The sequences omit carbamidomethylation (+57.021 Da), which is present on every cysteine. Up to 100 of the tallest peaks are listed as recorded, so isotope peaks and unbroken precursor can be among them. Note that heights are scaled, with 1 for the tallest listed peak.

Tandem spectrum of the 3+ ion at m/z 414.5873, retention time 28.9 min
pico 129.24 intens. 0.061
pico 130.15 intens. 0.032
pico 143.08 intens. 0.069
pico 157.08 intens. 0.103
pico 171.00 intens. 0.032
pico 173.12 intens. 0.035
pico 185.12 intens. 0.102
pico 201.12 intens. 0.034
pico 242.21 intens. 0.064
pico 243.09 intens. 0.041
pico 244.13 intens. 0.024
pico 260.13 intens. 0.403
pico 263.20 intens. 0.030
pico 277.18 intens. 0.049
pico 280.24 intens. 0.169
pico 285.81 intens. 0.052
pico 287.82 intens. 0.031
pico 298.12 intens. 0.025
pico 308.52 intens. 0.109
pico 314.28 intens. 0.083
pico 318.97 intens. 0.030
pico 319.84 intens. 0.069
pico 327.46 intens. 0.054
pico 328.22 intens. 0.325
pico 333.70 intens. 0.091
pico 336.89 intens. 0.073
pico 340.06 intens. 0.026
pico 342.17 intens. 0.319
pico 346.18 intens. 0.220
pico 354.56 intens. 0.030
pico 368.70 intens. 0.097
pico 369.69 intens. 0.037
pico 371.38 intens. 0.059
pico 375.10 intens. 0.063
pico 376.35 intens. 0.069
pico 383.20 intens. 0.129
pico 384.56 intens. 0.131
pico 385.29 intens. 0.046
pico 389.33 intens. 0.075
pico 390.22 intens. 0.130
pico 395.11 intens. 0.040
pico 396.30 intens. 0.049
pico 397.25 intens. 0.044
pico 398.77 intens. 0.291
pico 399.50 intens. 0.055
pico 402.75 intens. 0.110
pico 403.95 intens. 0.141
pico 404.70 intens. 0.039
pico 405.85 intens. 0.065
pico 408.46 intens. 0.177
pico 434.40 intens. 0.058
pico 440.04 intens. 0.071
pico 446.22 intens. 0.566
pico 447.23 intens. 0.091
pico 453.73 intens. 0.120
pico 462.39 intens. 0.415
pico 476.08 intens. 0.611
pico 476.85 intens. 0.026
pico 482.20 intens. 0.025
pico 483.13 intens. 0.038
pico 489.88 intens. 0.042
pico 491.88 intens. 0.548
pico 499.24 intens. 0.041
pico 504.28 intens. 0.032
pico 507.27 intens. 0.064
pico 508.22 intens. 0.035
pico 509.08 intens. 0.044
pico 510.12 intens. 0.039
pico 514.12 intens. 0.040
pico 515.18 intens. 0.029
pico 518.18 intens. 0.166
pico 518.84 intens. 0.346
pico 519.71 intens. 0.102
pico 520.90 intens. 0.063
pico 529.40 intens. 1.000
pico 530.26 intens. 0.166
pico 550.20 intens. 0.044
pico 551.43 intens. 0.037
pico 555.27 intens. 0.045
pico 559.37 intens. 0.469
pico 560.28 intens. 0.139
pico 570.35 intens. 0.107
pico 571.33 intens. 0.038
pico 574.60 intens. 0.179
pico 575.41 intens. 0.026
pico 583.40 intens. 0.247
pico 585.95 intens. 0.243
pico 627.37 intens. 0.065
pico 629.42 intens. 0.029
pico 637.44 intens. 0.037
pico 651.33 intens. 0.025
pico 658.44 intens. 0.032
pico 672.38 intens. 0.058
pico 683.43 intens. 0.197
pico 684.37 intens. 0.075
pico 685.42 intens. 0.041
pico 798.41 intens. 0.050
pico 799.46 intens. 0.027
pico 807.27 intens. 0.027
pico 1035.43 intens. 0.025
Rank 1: ALKEQLLADLK [99%]
PTMs: none; Chemical formula: C56H100N14O17; Precursor error: +0.8 ppm; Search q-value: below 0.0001; Source protein: Aspartyl-tRNA amidotransferase (B2M23_12265, A0A0U3EDA4); Location: 2-12
Peak labels: a2 or b3(2+) (157.08); b2 (185.12); y2 (260.13); y5(2+) (280.24); b6-NH3(2+) or b6-H2O(2+) (333.70); y6(2+) (336.89); b6(2+) (342.17); y3 (375.10); b7(2+) (398.77); y4 (446.22); y4 M+1 (447.23); b9(2+) (491.88); y9(2+) (529.40); y5 (559.37); y5 M+1 (560.28); b5 (570.35); b5 M+1 (571.33); y10(2+) (585.95); y6 (672.38); b6 (683.43); b6 M+1 (684.37)

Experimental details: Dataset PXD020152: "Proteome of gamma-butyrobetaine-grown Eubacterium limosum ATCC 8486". Taxonomy: Eubacterium limosum. Experimental condition: strain: ATCC 8486; genome: CP019962.1; material: cells; treatment: gamma-butyrobetaine as growth substrate; dose: 50 mM; medium: defined anaerobic low salt medium. Proteins were subjected to digestion with trypsin. Mass spectrometer: Orbitrap Fusion. MS2 resolution: low (0.5 m/z tolerance).